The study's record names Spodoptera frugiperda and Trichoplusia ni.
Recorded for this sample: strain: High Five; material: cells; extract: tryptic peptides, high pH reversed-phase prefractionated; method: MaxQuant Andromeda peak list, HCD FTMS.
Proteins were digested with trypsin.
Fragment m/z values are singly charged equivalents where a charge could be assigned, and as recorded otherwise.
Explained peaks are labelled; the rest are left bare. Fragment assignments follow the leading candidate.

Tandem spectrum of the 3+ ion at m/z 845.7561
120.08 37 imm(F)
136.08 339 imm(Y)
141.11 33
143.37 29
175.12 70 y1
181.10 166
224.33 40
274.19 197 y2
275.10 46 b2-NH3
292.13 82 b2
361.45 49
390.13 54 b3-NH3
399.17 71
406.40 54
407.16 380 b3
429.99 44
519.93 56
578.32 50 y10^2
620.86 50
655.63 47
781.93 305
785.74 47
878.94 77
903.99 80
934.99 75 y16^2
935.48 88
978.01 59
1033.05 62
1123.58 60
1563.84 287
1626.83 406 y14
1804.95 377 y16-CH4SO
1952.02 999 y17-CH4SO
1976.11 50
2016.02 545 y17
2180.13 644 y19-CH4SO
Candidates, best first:
- YQDIFLEPM[+15.9949]LNGLREPEAEVR (highly likely)
PTMs: oxidation on M9 | Elemental formula: C112H175N29O36S | Theoretical neutral mass: 2534.2475 Da | Bonds covered: 8 of 20 | Order taken from the database: Y1-Q2, L6-E7, P8-N11, G12-E19